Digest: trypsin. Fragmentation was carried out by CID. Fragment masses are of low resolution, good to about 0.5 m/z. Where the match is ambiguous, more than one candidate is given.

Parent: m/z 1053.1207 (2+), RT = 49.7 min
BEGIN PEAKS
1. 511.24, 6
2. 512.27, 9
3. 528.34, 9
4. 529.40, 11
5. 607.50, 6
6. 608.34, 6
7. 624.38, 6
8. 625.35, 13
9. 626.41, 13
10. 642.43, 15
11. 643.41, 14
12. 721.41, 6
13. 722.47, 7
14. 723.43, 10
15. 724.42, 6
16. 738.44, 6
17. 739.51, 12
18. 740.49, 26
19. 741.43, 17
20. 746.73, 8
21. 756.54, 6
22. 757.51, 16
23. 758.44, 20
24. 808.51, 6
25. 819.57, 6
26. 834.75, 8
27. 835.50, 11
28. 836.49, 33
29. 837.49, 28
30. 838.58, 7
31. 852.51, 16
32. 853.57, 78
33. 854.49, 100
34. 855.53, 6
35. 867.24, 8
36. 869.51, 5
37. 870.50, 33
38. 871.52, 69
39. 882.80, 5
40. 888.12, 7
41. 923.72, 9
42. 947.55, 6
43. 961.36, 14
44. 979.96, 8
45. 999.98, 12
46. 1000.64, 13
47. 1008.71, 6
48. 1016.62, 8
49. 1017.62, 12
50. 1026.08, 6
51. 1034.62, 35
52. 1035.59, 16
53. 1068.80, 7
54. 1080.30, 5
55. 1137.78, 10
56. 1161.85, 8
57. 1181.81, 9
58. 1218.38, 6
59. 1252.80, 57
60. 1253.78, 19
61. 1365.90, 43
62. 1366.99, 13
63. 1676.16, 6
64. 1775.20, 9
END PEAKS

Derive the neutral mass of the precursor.
Neutral mass = 2 × (m/z − 1.00728) = 2104.227 Da.

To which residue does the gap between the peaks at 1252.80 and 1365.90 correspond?
Spacing 113.10 -> leucine or isoleucine (L/I), residue mass 113.08.

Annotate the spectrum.
ion	m/z
y5	529.40
y6	643.41
y7	740.49
y8	853.57
y18++	961.36
b5	512.27
b11	1137.78
b12	1252.80
b13	1365.90
b16	1676.16
b17++	888.12
b18++	923.72
y6-H2O	625.35
y7-H2O	722.47
y7-NH3	723.43
y8-H2O	835.50
a8	854.49
y7-NH3 isotope	724.42
b12 isotope	1253.78
b13 isotope	1366.99

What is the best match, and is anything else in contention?
LAPETTIRLAADIPNVVAIK [0.99]

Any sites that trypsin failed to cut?
It contains 1, located after R8.

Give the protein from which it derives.
4-hydroxy-tetrahydrodipicolinate synthase (dapA, Q04796), residues 144 to 163.